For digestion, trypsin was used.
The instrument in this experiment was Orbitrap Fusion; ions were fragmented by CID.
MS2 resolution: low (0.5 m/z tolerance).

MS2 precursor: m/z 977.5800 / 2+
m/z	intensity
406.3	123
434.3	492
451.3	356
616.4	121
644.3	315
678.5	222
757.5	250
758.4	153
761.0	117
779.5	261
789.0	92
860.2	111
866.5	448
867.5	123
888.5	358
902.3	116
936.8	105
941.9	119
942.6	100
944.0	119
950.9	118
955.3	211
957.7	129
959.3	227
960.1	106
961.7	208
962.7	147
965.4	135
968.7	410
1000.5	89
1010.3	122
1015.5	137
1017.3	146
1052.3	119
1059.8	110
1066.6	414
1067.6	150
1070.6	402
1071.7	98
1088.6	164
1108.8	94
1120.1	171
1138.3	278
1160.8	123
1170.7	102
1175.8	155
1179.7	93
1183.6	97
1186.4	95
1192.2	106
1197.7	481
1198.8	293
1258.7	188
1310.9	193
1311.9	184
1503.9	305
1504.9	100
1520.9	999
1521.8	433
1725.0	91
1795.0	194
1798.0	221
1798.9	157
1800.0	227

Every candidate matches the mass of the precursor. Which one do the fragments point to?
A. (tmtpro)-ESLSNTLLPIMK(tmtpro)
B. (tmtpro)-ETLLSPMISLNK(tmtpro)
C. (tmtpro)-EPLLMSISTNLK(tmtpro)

C
Count the b and y ions that match: 7 for A, 6 for B and 16 for C.

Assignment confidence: 0.99
Matched peaks:
451.3  y1
678.5  y3
779.5  y4
866.5  y5
1066.6  y7
1197.7  y8
1310.9  y9
1520.9  y11
761.0  y11^2
434.3  b1
644.3  b3
757.5  b4
888.5  b5
1088.6  b7
1503.9  b11
1179.7  y8-H2O
1070.6  b7-H2O
1258.7  b9-H2O
406.3  a1
616.4  a3
968.7  precursor-H2O^2
758.4  b4+i
867.5  y5+i
1067.6  y7+i
1071.7  b7-H2O+i
1198.8  y8+i
1311.9  y9+i
1504.9  b11+i
1521.8  y11+i